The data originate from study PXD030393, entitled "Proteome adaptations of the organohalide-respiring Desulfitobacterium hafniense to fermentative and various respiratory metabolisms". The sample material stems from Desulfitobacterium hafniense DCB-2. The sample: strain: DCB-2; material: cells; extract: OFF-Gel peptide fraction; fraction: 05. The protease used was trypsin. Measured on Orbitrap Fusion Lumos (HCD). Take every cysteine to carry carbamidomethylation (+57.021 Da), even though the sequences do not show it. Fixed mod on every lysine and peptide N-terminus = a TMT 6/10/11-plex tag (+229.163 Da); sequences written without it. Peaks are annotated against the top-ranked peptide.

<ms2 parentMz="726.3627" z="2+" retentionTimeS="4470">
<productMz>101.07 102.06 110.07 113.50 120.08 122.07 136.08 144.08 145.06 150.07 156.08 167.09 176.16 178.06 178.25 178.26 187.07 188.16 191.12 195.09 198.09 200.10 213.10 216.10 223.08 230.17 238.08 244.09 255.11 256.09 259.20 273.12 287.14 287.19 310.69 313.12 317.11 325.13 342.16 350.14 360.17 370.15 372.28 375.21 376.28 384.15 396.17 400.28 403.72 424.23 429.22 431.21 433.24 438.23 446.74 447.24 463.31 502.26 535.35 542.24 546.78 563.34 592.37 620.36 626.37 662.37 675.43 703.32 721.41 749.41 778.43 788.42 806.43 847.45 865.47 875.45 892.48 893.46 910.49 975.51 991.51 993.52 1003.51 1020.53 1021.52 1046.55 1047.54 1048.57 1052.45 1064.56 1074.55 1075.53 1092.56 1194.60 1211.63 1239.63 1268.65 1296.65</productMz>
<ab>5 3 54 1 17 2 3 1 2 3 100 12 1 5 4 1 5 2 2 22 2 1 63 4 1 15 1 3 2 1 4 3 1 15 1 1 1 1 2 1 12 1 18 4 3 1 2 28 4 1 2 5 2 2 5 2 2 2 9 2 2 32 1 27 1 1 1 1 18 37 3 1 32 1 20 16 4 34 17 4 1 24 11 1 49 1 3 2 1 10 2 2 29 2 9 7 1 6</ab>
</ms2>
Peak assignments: 156.08 y1, 213.10 y2, 360.17 y3, 431.21 y4, 703.32 y7, 1052.45 y10, 287.19 b1, 400.28 b2, 563.34 b3, 620.36 b4, 749.41 b5, 806.43 b6, 893.46 b7, 1021.52 b8, 1092.56 b9, 1239.63 b10, 1296.65 b11, 195.09 y2-H2O, 342.16 y3-H2O, 542.24 y5-NH3, 788.42 b6-H2O, 875.45 b7-H2O, 1003.51 b8-H2O, 1074.55 b9-H2O, 1075.53 b9-NH3, 259.20 a1, 372.28 a2, 535.35 a3, 592.37 a4, 721.41 a5, 778.43 a6, 865.47 a7, 993.52 a8, 1064.56 a9, 1211.63 a10, 1268.65 a11, 145.06 internal-GS, 187.07 internal-GE, 198.09 internal-SQ-H2O, 200.10 internal-QA, 216.10 internal-SQ, 244.09 internal-GEG, 255.11 internal-GSQ-H2O, 273.12 internal-GSQ, 287.14 internal-SQA, 350.14 internal-YGE, 101.07 imm Q, 102.06 imm E, 110.07 imm H, 120.08 imm F, 136.08 imm Y, 230.17 tag ion
Assignment: GLYGEGSQAFGH, probability 0.99
Modified residues: only the fixed ones; Calculated monoisotopic mass: 1450.7044 Da; Mass error: +4.4 ppm; Matched intensity: 87%; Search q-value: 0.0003; Source protein: Protein-arginine kinase (mcsB, B8G1T2); Protein positions: 206-217; Protein's organism: Desulfitobacterium hafniense; Termini: one end was not made by the enzyme